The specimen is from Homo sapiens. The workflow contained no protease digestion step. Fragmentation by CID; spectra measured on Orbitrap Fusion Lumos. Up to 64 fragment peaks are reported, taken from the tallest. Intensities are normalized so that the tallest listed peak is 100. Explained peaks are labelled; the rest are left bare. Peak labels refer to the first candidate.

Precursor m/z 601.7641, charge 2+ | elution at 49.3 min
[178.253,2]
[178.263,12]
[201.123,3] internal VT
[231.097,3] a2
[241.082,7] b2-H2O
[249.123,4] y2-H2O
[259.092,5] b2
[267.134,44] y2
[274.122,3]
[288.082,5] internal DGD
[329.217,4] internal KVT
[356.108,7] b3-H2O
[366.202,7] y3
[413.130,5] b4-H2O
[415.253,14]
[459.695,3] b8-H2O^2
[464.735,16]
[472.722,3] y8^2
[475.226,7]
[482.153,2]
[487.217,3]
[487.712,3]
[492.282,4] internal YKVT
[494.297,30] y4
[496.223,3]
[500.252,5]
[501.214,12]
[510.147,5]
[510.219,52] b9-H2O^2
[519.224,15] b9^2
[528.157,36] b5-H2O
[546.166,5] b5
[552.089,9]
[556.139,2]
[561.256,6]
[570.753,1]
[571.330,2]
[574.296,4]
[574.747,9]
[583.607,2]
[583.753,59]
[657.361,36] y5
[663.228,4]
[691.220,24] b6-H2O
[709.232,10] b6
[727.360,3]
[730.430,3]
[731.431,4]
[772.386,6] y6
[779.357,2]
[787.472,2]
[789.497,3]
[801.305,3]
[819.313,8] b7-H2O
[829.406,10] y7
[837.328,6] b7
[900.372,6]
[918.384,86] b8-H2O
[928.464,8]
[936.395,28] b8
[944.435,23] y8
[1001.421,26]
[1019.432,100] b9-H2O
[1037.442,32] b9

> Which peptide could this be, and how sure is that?
EEDGDYKVTF
Confidence in the match: 99%
Other possibilities: none in contention